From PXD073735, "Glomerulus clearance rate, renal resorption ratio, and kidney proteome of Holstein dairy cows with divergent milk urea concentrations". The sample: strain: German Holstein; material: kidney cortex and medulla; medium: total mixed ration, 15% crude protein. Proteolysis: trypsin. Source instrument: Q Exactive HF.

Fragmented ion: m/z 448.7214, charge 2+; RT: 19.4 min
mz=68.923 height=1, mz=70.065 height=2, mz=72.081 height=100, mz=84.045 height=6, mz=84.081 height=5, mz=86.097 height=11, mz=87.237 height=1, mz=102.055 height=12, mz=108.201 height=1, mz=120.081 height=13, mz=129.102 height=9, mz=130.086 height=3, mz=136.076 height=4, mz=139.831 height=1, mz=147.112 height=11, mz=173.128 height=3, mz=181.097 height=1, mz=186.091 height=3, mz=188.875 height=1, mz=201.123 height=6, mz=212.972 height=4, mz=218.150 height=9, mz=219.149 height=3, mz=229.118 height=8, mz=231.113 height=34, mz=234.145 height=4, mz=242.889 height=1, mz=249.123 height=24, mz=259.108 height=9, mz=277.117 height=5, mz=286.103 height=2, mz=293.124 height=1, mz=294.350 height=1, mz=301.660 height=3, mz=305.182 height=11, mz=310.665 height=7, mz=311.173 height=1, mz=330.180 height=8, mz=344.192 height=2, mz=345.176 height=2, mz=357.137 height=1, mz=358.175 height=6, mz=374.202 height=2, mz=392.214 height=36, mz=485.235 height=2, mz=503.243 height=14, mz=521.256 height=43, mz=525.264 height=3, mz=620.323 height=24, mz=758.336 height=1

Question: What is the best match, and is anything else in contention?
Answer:
1. EFVESSAK (confidence 0.99)

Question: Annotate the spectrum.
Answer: imm(V) at 72.081, imm(E-H2O) at 84.045, imm(K-NH3) at 84.081, a1 at 102.055, imm(F) at 120.081, y1-H2O at 129.102, y1-NH3 at 130.086, y1 at 147.112, y2-NH3 at 201.123, y2 at 218.150, int. VE at 229.118, a2 at 249.123, b2-H2O at 259.108, b2 at 277.117, y6-H2O²⁺ at 301.660, y3 at 305.182, y6²⁺ at 310.665, b3-H2O at 358.175, y4-H2O at 374.202, y4 at 392.214, y5-H2O at 503.243, y5 at 521.256, y6 at 620.323

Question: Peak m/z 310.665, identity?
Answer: The ion y6²⁺ accounts for m/z 310.665: the last 6 residues (VESSAK), charge 2+.

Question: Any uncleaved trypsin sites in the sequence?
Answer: No missed sites.

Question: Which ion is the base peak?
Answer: For m/z 72.081, the assignment is imm(V): the immonium ion of valine.

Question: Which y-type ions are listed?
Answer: y1, y2, y3, y4, y5 and y6.